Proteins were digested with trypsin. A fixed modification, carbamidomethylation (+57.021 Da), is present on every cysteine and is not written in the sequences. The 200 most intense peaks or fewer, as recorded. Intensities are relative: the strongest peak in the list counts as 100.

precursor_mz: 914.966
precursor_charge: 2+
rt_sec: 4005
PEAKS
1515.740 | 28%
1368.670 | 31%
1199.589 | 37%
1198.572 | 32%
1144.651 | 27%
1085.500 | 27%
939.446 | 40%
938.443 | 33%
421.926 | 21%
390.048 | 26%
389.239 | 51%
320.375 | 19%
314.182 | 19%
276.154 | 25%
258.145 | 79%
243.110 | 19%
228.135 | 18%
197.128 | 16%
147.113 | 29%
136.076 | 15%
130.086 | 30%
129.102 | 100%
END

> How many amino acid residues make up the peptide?
Number of residues: 15.

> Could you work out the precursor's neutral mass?
1827.917 Da, from (m/z − 1.00728) × 2.

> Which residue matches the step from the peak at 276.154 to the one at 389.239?
The gap equals 113.085 and corresponds to leucine or isoleucine (L/I), which has a residue mass of 113.084.

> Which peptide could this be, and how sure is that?
KGQFTFNDFLNQIEK
Probability: 0.99

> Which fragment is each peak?
147.11 y1
276.15 y2
389.24 y3
1368.67 y11
1515.74 y12
314.18 b3
938.44 b8
1085.50 b9
1198.57 b10
129.10 y1-H2O
130.09 y1-NH3
258.15 y2-H2O
228.14 int LN
243.11 int NQ
1199.59 b10 iso1

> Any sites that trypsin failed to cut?
Yes; the enzyme missed 1, after K1.

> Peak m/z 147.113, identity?
You are looking at y1 at m/z 147.113, which corresponds to the last residue (K), charge 1+.

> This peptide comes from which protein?
Signal recognition particle protein (ffh, P56005, Helicobacter pylori), residues 317 to 331.

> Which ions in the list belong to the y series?
y1, y2, y3, y11 and y12.